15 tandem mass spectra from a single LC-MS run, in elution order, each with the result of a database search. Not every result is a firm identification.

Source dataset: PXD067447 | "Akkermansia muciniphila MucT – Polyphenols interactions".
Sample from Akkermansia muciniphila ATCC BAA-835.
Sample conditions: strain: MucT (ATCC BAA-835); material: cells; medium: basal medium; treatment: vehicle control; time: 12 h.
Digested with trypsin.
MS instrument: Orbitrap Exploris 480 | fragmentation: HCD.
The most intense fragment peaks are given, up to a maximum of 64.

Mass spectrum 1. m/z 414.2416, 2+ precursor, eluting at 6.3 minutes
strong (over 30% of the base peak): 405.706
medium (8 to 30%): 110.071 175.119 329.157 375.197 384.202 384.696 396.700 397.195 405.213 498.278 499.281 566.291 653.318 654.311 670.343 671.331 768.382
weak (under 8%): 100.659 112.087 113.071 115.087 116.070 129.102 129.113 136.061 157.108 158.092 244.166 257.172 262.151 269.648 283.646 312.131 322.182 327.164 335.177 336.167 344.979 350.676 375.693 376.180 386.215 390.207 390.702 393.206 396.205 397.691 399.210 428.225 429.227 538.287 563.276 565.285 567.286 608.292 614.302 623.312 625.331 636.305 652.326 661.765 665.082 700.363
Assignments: none made
Proposed sequence: no peptide assigned
Some peaks fit a peptide that may have been co-isolated: RGDVHSR [z=2] - y1 175.119, y2 262.151, b3 329.157, y3 399.210, b4 428.225, y4 498.278, b5 565.285

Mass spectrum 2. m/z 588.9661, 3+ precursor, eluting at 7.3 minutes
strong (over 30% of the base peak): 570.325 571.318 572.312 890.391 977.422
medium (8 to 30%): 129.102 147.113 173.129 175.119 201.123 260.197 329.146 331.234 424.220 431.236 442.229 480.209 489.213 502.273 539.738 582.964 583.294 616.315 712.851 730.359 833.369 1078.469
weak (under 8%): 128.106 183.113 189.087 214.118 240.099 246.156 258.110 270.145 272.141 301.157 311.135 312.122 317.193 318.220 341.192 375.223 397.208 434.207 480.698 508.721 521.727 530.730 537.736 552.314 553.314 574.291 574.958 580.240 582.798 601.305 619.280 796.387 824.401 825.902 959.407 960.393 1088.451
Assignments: none made
Proposed sequence: no confident match
Some peaks fit a peptide that may have been co-isolated: VTSGCNNANAAR [z=2] - y1 175.119, b2 201.123, y2 246.156, y3 317.193, y4 431.236, y5 502.273, y6 616.315, y7 730.359, y8 833.369, y9 890.391, y10 977.422, y11 1078.469

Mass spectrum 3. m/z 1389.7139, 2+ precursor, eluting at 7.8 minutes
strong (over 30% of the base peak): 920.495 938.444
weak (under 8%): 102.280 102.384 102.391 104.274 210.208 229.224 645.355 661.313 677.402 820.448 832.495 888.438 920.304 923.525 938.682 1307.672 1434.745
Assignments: none made
Proposed sequence: no reliable match

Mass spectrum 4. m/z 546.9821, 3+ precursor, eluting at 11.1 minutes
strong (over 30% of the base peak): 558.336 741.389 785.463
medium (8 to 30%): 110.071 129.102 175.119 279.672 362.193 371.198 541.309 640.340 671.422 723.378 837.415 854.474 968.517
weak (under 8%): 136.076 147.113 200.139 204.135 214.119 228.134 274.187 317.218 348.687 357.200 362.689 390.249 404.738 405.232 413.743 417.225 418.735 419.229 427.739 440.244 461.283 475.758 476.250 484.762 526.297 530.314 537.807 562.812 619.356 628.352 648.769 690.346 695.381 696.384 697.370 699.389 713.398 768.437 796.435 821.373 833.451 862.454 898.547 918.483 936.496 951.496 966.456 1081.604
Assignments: none made
Proposed sequence: no reliable match

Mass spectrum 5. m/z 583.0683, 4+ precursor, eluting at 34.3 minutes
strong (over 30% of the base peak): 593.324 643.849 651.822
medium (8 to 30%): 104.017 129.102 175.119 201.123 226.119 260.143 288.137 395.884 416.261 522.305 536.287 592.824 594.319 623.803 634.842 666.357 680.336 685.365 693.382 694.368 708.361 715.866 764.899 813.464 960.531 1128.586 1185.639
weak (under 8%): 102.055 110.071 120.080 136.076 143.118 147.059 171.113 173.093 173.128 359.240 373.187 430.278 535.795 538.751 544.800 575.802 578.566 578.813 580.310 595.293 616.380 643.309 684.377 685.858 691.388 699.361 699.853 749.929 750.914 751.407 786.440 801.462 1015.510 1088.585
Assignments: none made
Proposed sequence: unassigned

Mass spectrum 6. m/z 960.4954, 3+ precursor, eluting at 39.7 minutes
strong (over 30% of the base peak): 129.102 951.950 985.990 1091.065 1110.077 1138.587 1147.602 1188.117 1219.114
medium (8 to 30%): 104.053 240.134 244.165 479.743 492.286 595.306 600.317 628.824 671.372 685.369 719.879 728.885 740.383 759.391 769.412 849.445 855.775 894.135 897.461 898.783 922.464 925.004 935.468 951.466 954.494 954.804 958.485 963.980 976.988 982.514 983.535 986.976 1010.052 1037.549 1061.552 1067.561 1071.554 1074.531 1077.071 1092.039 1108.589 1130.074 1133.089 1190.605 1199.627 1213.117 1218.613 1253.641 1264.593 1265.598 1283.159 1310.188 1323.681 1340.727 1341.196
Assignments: none made
Proposed sequence: unidentified
Some peaks fit a peptide that may have been co-isolated: KMRDVAQEIQGLSVSQATDILSYTPK [z=3] - y2 244.165, y5 595.306, y9 1037.549, y10 1108.589, b10 1199.627, y12 1323.681

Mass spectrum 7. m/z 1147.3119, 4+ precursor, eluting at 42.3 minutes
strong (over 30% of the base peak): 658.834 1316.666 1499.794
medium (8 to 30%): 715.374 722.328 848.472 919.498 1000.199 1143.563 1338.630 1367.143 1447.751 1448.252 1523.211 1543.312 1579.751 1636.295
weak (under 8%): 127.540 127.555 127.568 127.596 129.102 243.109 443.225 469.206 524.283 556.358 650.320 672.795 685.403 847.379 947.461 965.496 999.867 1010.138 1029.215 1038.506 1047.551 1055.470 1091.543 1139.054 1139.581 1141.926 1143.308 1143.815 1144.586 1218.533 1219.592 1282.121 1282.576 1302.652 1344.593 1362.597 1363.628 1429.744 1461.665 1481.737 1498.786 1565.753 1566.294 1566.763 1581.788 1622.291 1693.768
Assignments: none made
Proposed sequence: none found

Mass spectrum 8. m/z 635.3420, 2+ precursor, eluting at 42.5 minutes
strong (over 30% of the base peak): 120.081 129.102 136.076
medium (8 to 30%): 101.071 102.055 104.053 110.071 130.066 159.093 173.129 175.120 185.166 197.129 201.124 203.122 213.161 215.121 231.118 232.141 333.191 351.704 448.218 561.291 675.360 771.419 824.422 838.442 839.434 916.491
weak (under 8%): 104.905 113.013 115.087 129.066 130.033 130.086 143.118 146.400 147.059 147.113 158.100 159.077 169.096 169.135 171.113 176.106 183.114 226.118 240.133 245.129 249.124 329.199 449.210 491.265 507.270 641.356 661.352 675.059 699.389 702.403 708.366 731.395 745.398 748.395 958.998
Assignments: none made
Proposed sequence: none found

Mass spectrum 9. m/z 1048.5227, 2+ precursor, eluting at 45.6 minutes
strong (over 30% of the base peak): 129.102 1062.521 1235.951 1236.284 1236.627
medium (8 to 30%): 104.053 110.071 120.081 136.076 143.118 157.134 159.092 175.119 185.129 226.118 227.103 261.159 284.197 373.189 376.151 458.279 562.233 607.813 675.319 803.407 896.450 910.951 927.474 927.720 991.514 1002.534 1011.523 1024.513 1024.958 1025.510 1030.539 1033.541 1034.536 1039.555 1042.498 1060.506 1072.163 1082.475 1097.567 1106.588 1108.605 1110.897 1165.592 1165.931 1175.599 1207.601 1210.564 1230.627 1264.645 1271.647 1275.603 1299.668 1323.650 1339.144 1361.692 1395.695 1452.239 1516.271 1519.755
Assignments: none made
Proposed sequence: not identified

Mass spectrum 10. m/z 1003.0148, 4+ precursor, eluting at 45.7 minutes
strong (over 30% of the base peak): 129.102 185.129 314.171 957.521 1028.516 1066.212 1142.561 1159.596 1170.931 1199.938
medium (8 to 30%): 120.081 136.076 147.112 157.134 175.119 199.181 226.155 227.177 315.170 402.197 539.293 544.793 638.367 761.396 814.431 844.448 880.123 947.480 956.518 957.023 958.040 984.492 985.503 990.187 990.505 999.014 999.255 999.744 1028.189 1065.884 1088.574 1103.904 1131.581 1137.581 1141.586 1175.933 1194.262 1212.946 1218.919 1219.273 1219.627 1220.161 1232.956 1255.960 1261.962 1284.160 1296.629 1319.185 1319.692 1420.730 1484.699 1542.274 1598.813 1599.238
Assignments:
147.112 y1
539.293 y10++
1141.586 y21++
761.396 y21+++
1219.627 y23++
1319.185 y25++
1028.189 y29+++
1065.884 y30+++
185.129 b2
314.171 b3
814.431 b8
129.102 y1-H2O
157.134 a2
402.197 internal SSNI
120.081 immonium F
136.076 immonium Y
1066.212 y30+++ M+1
1319.692 y25++ M+1
Proposed sequence: LAEVSSNIIDQCVAQGVPFGREYGGLLDNRSFGGAQLK, probability 0.60

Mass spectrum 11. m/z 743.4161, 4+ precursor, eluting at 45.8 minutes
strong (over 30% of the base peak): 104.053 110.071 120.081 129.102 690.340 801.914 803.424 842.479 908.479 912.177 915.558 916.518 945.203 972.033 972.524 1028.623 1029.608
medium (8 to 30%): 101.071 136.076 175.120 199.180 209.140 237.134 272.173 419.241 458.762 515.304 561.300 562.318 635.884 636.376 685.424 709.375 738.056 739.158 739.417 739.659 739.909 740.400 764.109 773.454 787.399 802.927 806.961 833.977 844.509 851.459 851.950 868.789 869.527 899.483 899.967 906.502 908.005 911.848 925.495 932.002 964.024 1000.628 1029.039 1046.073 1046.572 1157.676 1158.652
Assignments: none made
Proposed sequence: none found

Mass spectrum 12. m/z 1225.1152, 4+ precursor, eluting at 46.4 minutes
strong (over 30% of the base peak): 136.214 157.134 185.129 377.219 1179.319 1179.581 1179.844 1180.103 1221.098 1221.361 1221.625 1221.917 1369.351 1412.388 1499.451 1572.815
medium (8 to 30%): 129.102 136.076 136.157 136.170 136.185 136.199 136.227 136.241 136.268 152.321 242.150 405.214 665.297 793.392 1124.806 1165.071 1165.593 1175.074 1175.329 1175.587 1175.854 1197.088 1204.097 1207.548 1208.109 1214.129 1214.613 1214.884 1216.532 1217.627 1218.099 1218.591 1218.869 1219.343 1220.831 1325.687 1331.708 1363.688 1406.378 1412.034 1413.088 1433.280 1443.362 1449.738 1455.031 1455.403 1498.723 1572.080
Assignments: none made
Proposed sequence: not identified

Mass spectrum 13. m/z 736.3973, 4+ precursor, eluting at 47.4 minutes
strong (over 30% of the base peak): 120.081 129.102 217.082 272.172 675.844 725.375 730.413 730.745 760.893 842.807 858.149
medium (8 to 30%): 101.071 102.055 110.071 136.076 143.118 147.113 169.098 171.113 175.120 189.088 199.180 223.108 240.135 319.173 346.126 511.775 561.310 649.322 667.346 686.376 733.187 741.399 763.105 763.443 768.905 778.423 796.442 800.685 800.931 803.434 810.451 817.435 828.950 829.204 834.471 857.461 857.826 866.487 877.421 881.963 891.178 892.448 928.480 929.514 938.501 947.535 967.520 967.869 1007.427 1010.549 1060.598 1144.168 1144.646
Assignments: none made
Proposed sequence: no reliable match

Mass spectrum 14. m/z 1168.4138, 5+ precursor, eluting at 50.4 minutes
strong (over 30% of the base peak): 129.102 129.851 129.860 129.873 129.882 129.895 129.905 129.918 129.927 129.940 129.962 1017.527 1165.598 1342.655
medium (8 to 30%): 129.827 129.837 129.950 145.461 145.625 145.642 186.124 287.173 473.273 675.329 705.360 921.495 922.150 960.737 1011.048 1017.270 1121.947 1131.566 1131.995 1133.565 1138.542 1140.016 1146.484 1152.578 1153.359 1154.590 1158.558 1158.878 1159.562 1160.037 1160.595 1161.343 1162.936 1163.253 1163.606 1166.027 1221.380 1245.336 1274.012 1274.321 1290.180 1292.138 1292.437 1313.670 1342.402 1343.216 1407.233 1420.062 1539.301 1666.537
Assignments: none made
Proposed sequence: none found

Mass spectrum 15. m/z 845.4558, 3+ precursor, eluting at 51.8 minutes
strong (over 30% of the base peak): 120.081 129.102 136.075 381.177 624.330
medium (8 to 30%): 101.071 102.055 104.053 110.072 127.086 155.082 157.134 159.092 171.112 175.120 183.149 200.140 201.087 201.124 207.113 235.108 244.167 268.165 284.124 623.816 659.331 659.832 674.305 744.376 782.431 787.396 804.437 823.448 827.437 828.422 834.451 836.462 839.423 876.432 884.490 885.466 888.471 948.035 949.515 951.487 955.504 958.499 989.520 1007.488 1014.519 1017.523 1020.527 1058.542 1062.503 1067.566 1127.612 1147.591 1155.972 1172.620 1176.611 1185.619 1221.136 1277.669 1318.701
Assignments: none made
Proposed sequence: no reliable match